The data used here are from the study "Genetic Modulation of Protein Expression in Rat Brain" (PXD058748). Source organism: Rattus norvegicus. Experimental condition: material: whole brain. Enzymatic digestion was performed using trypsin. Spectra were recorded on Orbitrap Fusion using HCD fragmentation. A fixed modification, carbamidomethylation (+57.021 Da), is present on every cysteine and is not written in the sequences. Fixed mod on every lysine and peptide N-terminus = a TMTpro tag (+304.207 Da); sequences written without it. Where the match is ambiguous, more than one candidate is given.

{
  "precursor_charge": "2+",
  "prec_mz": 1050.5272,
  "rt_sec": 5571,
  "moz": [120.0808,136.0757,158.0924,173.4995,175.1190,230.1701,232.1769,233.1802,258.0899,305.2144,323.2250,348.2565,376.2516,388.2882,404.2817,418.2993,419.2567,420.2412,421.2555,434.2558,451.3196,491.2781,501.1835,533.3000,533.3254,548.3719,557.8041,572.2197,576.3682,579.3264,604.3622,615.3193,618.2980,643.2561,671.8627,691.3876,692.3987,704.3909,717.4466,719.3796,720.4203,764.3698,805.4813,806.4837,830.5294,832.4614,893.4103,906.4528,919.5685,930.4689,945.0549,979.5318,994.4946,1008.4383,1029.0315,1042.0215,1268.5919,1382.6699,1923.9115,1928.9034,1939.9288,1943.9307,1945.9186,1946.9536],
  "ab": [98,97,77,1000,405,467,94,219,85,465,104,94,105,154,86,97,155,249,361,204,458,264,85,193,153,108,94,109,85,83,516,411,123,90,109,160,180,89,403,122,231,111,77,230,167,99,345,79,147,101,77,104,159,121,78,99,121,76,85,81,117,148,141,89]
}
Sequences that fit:
1) NNWIFIDEEQAFGGR - confident, 99%
Molecular formula: C89[13C]7H139N23[15N]2O28
Theoretical neutral mass: 2099.0397 Da
Error: +0.1 ppm
Share of listed intensity explained: 24%
Backbone bonds with an ion: 9 of 14
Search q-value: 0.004
Assignments: 175.12 -> y1, 764.37 -> y7, 893.41 -> y8, 1008.44 -> y9, 1268.59 -> y11, 419.26 -> b1, 533.30 -> b2, 719.38 -> b3, 832.46 -> b4, 979.53 -> b5, 158.09 -> y1-17, 618.30 -> y6-17, 691.39 -> a3, 1042.02 -> precursor-17^2+, 120.08 -> imm(F), 305.21 -> cleaved tag